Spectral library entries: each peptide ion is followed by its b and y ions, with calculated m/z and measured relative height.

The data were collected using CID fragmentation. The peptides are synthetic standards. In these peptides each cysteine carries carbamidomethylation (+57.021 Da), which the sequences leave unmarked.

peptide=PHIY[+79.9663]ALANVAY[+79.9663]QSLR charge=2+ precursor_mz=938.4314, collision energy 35
m/z: 288.203; h: 2; label: y2
m/z: 348.203; h: 4; label: b3
m/z: 375.235; h: 9; label: y3
m/z: 458.718; h: 2; label: y7++
m/z: 503.294; h: 15; label: y4
m/z: 515.740; h: 2; label: y8++
m/z: 530.255; h: 2; label: b9++
m/z: 551.258; h: 5; label: y9++
m/z: 591.233; h: 13; label: b4
m/z: 607.800; h: 3; label: y10++
m/z: 643.319; h: 6; label: y11++
m/z: 662.270; h: 13; label: b5
m/z: 687.288; h: 3; label: b11++
m/z: 746.323; h: 24; label: y5
m/z: 751.317; h: 2; label: b12++
m/z: 764.833; h: 2; label: y12++
m/z: 775.354; h: 17; label: b6
m/z: 794.833; h: 2; label: b13++
m/z: 817.360; h: 48; label: y6
m/z: 821.375; h: 2; label: y13++
m/z: 846.391; h: 30; label: b7
m/z: 851.375; h: 3; label: b14++
m/z: 889.905; h: 100; label: y14++
m/z: 916.429; h: 71; label: y7
m/z: 960.434; h: 12; label: b8
m/z: 1030.472; h: 36; label: y8
m/z: 1059.502; h: 34; label: b9
m/z: 1101.509; h: 36; label: y9
m/z: 1130.539; h: 17; label: b10
m/z: 1214.593; h: 16; label: y10
m/z: 1285.630; h: 25; label: y11
m/z: 1373.569; h: 19; label: b11
m/z: 1501.628; h: 6; label: b12
m/z: 1528.660; h: 19; label: y12
m/z: 1588.660; h: 2; label: b13
m/z: 1641.744; h: 14; label: y13
m/z: 1701.744; h: 8; label: b14

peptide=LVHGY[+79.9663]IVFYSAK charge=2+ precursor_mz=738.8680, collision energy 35
m/z: 305.182; h: 2; label: y3
m/z: 350.219; h: 6; label: b3
m/z: 468.245; h: 4; label: y4
m/z: 586.781; h: 6; label: b9++
m/z: 615.314; h: 5; label: y5
m/z: 632.792; h: 100; label: y10++
m/z: 650.270; h: 3; label: b5
m/z: 682.326; h: 6; label: y11++
m/z: 714.382; h: 3; label: y6
m/z: 763.354; h: 2; label: b6
m/z: 827.466; h: 3; label: y7
m/z: 862.422; h: 4; label: b7
m/z: 1009.491; h: 5; label: b8
m/z: 1070.496; h: 3; label: y8
m/z: 1127.517; h: 21; label: y9
m/z: 1172.554; h: 3; label: b9
m/z: 1264.576; h: 2; label: y10
m/z: 1330.623; h: 1; label: b11

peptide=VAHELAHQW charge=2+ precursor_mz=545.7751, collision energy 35
m/z: 205.097; h: 6; label: y1
m/z: 308.172; h: 10; label: b3
m/z: 333.156; h: 11; label: y2
m/z: 379.701; h: 4; label: b7++
m/z: 437.214; h: 9; label: b4
m/z: 443.730; h: 54; label: b8++
m/z: 460.722; h: 100; label: y7++
m/z: 470.215; h: 11; label: y3
m/z: 496.241; h: 19; label: y8++
m/z: 621.336; h: 11; label: b6
m/z: 654.336; h: 12; label: y5
m/z: 758.394; h: 20; label: b7
m/z: 783.378; h: 14; label: y6
m/z: 886.453; h: 8; label: b8
m/z: 920.437; h: 4; label: y7

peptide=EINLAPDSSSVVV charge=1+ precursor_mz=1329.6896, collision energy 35
m/z: 541.298; h: 4; label: b5
m/z: 638.351; h: 5; label: b6
m/z: 692.346; h: 2; label: y7
m/z: 753.378; h: 4; label: b7
m/z: 789.399; h: 74; label: y8
m/z: 840.410; h: 3; label: b8
m/z: 860.436; h: 14; label: y9
m/z: 927.442; h: 9; label: b9
m/z: 973.520; h: 4; label: y10
m/z: 1014.474; h: 8; label: b10
m/z: 1087.563; h: 11; label: y11
m/z: 1113.542; h: 84; label: b11
m/z: 1212.611; h: 100; label: b12